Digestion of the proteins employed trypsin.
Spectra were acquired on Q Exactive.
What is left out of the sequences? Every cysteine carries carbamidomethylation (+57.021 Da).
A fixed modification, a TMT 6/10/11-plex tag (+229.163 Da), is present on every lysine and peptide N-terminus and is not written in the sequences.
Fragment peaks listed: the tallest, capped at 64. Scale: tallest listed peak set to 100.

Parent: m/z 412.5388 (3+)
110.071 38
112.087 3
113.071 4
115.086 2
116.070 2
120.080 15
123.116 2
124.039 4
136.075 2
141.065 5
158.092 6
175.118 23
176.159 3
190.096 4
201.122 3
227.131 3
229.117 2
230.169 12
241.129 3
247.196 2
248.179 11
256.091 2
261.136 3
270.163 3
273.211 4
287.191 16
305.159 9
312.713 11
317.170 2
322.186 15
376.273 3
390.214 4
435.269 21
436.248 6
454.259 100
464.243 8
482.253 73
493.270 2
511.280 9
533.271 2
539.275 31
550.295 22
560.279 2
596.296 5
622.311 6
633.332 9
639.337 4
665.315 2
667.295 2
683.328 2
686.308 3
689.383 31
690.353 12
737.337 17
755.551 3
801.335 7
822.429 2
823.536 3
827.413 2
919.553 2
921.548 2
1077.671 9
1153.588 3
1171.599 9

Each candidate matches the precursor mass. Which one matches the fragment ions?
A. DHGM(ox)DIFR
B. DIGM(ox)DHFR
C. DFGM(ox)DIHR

A, that is, DHGM(ox)DIFR. The number of matched b and y ions is 8 for A, 2 for B and 1 for C.

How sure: secure, 99%
Fragment ions: 175.118: y1 | 322.186: y2 | 435.269: y3 | 550.295: y4 | 482.253: b2 | 539.275: b3 | 686.308: b4 | 801.335: b5 | 158.092: y1-NH3 | 305.159: y2-NH3 | 533.271: y4-NH3 | 633.332: y5-CH4SO | 690.353: y6-CH4SO | 827.413: y7-CH4SO | 464.243: b2-H2O | 261.136: b3-H2O²⁺ | 622.311: b4-CH4SO | 737.337: b5-CH4SO | 454.259: a2 | 511.280: a3 | 201.122: int(DI-CO) | 229.117: int(DI) | 110.071: immonium H | 112.087: immonium R-NH3 | 120.080: immonium F | 230.169: tag ion